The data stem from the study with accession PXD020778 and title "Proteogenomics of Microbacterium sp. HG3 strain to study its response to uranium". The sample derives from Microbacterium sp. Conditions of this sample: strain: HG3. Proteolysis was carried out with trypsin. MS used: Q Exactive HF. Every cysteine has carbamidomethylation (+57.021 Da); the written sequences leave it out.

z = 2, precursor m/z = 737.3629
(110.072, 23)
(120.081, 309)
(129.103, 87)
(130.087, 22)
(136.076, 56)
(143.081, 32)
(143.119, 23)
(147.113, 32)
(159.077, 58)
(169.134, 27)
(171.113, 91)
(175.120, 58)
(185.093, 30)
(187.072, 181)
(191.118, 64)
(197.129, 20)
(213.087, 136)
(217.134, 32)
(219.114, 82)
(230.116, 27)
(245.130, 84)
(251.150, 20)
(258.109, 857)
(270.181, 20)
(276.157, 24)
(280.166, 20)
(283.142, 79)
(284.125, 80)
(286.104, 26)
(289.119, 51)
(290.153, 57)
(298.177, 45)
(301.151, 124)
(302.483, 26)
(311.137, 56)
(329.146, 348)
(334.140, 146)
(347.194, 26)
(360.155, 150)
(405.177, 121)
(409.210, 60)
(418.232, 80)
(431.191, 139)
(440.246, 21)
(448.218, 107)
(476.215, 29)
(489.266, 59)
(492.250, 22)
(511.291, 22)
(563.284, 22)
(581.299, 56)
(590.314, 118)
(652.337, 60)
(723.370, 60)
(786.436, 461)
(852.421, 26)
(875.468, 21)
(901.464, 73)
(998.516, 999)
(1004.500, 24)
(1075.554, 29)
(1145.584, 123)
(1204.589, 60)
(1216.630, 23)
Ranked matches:
1. ADAAFPDPVTAAAEK, high, 99%
Modified residues: none
Chemical formula: C65H100N16O23
Monoisotopic mass: 1472.7147 Da
Precursor error: -2.4 ppm
Backbone bonds with an ion: 12 of 14
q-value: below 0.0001
Measured neutral mass: 1472.711 Da
Order not fixed by the main ion series: A1-D2, P8-V9
Peaks accounted for: immonium F (120.08); y1-H2O (129.10); y1-NH3 (130.09); internal-AA (143.08); y1 (147.11); a2 (159.08); internal-PV-CO (169.13); internal-PD-CO (185.09); b2 (187.07); internal-AF-CO (191.12); internal-PV (197.13); internal-PD (213.09); internal-FP-CO (217.13); internal-AF (219.11); a3 (230.12); internal-FP (245.13); b3 (258.11); y2 (276.16); internal-PVT-H2O (280.17); internal-AAF (290.15); internal-PVT (298.18); a4 (301.15); b4-H2O (311.14); b4 (329.15); y3 (347.19); internal-FPD (360.16); internal-DAAF (405.18); internal-PDPV (409.21); y4 (418.23); internal-AFPD (431.19); a5 (448.22); b5 (476.22); y5 (489.27); internal-PVTAAA (511.29); y6 (590.31); y8 (786.44); y9 (901.46); y10 (998.52); y11 (1145.58); y12 (1216.63)